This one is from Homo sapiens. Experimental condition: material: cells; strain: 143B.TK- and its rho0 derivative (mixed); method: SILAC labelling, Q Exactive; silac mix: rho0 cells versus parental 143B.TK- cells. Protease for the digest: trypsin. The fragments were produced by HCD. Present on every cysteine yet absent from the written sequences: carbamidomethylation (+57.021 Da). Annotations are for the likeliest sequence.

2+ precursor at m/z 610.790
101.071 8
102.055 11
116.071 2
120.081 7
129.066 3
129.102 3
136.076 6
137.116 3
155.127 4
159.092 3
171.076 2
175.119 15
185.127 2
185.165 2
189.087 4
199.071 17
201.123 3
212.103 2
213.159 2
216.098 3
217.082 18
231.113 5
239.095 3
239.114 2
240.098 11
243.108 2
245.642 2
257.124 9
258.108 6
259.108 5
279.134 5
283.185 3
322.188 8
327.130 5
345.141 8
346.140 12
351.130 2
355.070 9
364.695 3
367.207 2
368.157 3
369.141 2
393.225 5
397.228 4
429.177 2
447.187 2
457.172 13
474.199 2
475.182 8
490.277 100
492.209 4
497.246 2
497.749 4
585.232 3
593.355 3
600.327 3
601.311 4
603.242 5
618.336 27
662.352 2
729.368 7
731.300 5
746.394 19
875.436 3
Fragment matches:
imm Q	101.071
imm E	102.055
imm F	120.081
y1	175.119
internal SE-CO	189.087
internal SE-H2O	199.071
internal SE	217.082
a2	231.113
internal EQ-H2O	240.098
internal QQ	257.124
internal EQ	258.108
b2	259.108
y2	322.188
internal SEQ-H2O	327.130
internal SEQ	345.141
b3	346.140
y3	393.225
a4	447.187
b4-H2O	457.172
b4	475.182
y4	490.277
internal FSEQ	492.209
b5-H2O	585.232
y5-NH3	601.311
b5	603.242
y5	618.336
y6-NH3	729.368
b6	731.300
y6	746.394
y7	875.436
Candidate: [Gln->pyro-Glu]-QFSEQQPAFR
Confidence: 0.99
Mods: cyclisation to pyroglutamate on the N-terminus
Formula: C55H77N15O17
Share of listed intensity explained: 78%
Species: Homo sapiens
Neutral mass: 1219.565 Da